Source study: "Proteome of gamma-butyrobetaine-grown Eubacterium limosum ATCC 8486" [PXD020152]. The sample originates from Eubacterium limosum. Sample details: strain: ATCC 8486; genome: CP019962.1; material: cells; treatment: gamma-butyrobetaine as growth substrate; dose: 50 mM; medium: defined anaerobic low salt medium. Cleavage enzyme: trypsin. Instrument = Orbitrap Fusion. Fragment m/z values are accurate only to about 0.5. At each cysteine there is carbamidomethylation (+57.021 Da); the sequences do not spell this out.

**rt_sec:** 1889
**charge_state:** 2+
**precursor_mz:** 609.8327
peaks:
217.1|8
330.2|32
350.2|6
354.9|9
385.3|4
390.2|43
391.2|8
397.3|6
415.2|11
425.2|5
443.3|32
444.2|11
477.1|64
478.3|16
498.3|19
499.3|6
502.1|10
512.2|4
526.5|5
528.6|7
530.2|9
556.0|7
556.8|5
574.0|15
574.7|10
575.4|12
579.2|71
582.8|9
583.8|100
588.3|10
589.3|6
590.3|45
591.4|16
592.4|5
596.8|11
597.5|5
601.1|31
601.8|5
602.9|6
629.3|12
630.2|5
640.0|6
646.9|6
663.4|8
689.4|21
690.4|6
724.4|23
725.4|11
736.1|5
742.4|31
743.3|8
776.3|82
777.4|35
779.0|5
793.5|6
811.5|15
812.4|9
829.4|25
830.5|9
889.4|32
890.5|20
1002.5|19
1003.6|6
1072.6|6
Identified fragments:
mz,ion
217.1,b2
330.2,b3
390.2,y3
391.2,y3 13C
415.2,a4
425.2,b4-H2O
443.3,b4
444.2,b4 13C
477.1,y4
478.3,y4 13C
512.2,b5-H2O
530.2,b5
590.3,y5
591.4,y5 13C
601.1,p-H2O(2+)
629.3,b6
630.2,b6 13C
689.4,y6
690.4,y6 13C
724.4,b7-H2O
725.4,b7-H2O 13C
742.4,b7
743.3,b7 13C
776.3,y7
777.4,y7 13C
811.5,b8-H2O
812.4,b8-H2O 13C
829.4,b8
830.5,b8 13C
889.4,y8
890.5,y8 13C
1002.5,y9
1003.6,y9 13C
1072.6,b10
Proposed sequence: TDIISVLSNEK
P(correct): 0.99
Runners-up: none
Modified residues: none; Chemical formula: C52H91N13O20; Theoretical neutral mass: 1217.6503 Da; Share of listed intensity explained: 65%; Bonds covered: 8 of 10; Residues whose order the peaks leave open: T1-D2, N9-E10